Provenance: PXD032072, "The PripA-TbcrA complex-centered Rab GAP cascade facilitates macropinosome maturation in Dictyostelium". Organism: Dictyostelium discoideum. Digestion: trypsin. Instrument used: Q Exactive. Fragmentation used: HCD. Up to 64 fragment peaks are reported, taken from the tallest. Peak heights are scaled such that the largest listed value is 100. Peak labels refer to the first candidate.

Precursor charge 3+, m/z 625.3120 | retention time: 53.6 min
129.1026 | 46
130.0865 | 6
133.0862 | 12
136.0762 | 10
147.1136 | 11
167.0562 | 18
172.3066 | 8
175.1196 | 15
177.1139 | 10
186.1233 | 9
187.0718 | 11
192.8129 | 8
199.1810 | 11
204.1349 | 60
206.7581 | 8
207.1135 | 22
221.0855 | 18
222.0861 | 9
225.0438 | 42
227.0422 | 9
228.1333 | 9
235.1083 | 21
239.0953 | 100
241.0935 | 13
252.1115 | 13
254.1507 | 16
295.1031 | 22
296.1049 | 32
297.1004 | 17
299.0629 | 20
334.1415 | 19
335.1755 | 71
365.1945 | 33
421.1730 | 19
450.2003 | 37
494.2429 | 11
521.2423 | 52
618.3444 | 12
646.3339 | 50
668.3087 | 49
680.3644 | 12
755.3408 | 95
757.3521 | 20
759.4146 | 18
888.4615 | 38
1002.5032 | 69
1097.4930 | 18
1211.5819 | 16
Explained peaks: 147.1136 (y1+), 204.1349 (y2+), 335.1755 (y3+), 450.2003 (y4+), 521.2423 (y5+), 668.3087 (y6+), 755.3408 (y7+), 1097.4930 (y10+), 187.0718 (b2+), 129.1026 (y1-H2O+), 130.0865 (y1-NH3+), 186.1233 (y2-H2O+), 646.3339 (b6-H2O+), 759.4146 (b7-H2O+), 888.4615 (b8-H2O+), 1002.5032 (b9-H2O+), 207.1135 (int(SF-CO)), 228.1333 (int(IN)), 235.1083 (int(SF)), 252.1115 (int(NH)), 334.1415 (int(FAD)), 365.1945 (int(INH)), 421.1730 (int(SFAD))
Rank 1: EGIINHIENVSFADMGK
Estimated confidence: very strong, 99%
Close rivals: none
PTMs: none
Calculated monoisotopic mass: 1872.9040 Da
Error: +5.4 ppm
Share of listed intensity explained: 62%
Residues whose order the peaks leave open: E1-G2, I3-I7, E8-V10